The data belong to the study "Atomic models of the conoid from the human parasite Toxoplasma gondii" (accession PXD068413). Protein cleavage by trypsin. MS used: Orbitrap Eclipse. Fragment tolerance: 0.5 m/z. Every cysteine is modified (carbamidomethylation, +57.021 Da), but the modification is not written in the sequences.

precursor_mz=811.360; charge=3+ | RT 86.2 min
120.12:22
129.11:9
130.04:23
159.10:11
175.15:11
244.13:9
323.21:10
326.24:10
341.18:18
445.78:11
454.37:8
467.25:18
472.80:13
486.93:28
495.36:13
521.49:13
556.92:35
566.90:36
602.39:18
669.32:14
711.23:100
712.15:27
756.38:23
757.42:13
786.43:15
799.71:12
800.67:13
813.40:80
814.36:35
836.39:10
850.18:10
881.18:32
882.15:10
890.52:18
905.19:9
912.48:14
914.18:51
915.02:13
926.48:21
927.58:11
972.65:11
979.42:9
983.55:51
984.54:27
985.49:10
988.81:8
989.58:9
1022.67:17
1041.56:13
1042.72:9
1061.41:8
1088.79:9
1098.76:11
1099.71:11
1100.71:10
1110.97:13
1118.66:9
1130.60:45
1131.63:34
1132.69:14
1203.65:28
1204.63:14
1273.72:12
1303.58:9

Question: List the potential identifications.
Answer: TPSPAM(ox)QGWCAVFGLGSSDYER
Match confidence: 99%

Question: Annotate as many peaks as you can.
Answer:
y1: 175.15
y3: 467.25
y5: 669.32
y6: 756.38
y7: 813.40
y8: 926.48
y9: 983.55
y10: 1130.60
b5: 454.37
b8: 786.43
b10^2+: 566.90
b11: 1203.65
b11^2+: 602.39
F immonium: 120.12
W immonium: 159.10
y6 isotope: 757.42
y7 isotope: 814.36
y8 isotope: 927.58
y9 isotope: 984.54
y10 isotope: 1131.63
b11 isotope: 1204.63

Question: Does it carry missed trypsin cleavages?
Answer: There are none.

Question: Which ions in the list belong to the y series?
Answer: y1, y3, y5, y6, y7, y8, y9 and y10.